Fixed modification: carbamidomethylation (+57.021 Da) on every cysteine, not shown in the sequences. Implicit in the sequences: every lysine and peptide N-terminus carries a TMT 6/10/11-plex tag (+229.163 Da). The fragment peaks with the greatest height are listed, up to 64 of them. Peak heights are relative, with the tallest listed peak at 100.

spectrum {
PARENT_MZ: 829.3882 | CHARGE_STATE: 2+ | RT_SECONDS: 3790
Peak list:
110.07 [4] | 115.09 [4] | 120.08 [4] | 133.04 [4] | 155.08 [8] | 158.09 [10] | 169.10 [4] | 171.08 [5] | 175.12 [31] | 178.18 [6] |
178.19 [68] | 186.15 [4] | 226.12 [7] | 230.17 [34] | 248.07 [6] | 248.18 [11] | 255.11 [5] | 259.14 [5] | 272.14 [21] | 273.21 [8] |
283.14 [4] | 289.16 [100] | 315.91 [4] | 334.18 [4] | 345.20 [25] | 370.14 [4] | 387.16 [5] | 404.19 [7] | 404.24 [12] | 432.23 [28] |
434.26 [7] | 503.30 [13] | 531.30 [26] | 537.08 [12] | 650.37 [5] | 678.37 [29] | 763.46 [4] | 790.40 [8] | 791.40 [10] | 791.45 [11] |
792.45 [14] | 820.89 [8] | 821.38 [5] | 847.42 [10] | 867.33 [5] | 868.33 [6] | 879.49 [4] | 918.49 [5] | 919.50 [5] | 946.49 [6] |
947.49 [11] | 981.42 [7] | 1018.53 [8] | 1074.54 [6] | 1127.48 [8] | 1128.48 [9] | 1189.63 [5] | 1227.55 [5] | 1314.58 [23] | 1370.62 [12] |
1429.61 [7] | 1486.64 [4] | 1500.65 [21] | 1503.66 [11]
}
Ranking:
  DSVFLSCSEDNR (near certain, 99%)
Chemical formula: C65[13C]4H109N18[15N]O26S
Calculated monoisotopic mass: 1656.7616 Da
Share of listed intensity explained: 52%
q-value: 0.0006
Precursor neutral mass: 1656.762 Da
Residues the ladder does not order: S6-E9
Peak assignments: 175.12: y1 | 289.16: y2 | 404.19: y3 | 867.33: y7 | 1127.48: y9 | 345.20: b1 | 432.23: b2 | 531.30: b3 | 678.37: b4 | 791.45: b5 | 158.09: y1-NH3 | 272.14: y2-NH3 | 387.16: y3-NH3 | 404.24: a2 | 503.30: a3 | 650.37: a4 | 763.46: a5 | 248.07: internal SC | 334.18: internal SVF | 120.08: immonium F | 133.04: immonium C(cam) | 230.17: whole tag | 1128.48: y9 isotope

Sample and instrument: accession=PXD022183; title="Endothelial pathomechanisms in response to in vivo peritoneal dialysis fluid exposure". The analysed material came from Homo sapiens. The study examines how exposure to conventional glucose-based peritoneal dialysis fluid changes the proteome of peritoneal vascular endothelium. Omental arterioles were micro-dissected from biopsies of children on peritoneal dialysis and of age-matched controls with normal renal function, then compared by TMT multiplexed proteomics; a parallel in vitro endothelial cell model tested dialysis fluid with and without alanyl-glutamine. Protein digestion was performed with trypsin. Instrument: Q Exactive, HCD.